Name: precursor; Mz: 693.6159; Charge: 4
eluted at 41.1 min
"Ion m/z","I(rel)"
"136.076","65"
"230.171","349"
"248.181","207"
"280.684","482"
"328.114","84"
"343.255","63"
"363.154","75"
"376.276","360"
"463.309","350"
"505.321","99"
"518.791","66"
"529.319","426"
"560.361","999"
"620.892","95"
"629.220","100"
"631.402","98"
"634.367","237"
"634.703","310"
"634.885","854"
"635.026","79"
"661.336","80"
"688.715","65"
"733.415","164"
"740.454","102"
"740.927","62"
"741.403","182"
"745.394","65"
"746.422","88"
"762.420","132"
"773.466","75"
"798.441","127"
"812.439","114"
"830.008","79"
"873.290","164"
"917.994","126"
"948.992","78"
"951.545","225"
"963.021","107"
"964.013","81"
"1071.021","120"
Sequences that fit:
  (tmt)-IADPDAVK(tmt)PDDWDEDAPSK(tmt) [very high]
Precursor error: +2.7 ppm
Bonds covered: 13 of 18
From protein: Calnexin (Canx, P35565)
Residues: 294-312
Measured neutral mass: 2770.434 Da
Labelled peaks:
- whole tag, 230.171
- y3^2+, 280.684
- internal DPD, 328.114
- b1, 343.255
- y1, 376.276
- y2, 463.309
- b3, 529.319
- y3, 560.361
- internal PDDWD, 629.220
- y4, 631.402
- b8^2+, 634.885
- internal PDAVK(tmt), 740.454
- b10^2+, 740.927
- b5, 741.403
- y5, 746.422
- b11^2+, 798.441
- b6, 812.439
- b13^2+, 948.992
- b15^2+, 1071.021

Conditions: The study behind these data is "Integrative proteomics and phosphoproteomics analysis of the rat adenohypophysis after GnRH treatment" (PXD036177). The analysed material came from Rattus norvegicus. Sample details: material: adenohypophysis; multiplexed conditions: negative control and GnRH (gonadorelin) treated. Protein cleavage by trypsin. Instrument = Q Exactive HF; fragmentation = HCD.